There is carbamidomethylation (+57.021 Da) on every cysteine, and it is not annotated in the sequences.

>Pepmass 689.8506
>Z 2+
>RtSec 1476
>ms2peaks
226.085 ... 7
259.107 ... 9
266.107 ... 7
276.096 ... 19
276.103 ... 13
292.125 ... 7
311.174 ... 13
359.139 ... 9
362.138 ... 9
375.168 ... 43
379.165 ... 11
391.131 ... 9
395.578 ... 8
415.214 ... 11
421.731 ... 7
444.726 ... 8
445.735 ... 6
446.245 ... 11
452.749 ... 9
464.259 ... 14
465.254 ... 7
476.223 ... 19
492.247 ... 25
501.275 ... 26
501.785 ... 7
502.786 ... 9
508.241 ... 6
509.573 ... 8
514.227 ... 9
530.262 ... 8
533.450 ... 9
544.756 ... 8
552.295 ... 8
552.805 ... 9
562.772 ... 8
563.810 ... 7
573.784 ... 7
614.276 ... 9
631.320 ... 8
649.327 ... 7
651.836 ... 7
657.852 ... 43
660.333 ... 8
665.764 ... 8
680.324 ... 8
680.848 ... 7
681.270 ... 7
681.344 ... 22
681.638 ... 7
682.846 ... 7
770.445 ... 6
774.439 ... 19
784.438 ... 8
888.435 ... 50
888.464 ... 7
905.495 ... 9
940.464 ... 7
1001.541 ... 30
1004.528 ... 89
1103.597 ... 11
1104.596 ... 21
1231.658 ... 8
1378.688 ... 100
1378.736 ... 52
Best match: M(+15.99)QVTETLNEGLK - fairly high, 90%
PTMs: oxidation on M1
Theoretical neutral mass: 1377.6810 Da
Share of listed intensity explained: 41%
Protein: Trigger factor (tig, Q57DK9)
Protein positions: 1-12
Species: Brucella abortus
Observed mass: 1377.687 Da
Stretches of unproven order: T6-K12
Fragment ions:
y7: 774.439
y9: 1004.528
y10: 1103.597
y10 2+: 552.295
y11: 1231.658
b2: 276.103
b3: 375.168
b4: 476.223
b3-CH4SO: 311.174
precursor-CH4SO 2+: 657.852
precursor-H2O 2+: 680.848
precursor-NH3 2+: 681.344
precursor: 1378.688

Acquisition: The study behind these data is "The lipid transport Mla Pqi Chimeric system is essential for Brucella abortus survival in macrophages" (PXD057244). The sample was obtained from Brucella abortus. The study characterises Mpc, a lipid transport complex with homology to the Mla and Pqi systems, in Brucella abortus, looking at its roles in envelope stress tolerance, macrophage survival and outer membrane vesicle lipid composition. This proteomics dataset is a Strep-tag pull-down of MpcA from a strain carrying chromosomal MpcA-StrepTag, used to identify its interaction partners. Sample details: material: cell lysate; extract: Strep-tag affinity pull-down of MpcA (MagStrep XT beads). Proteins were proteolysed with trypsin. The instrument used was timsTOF Pro.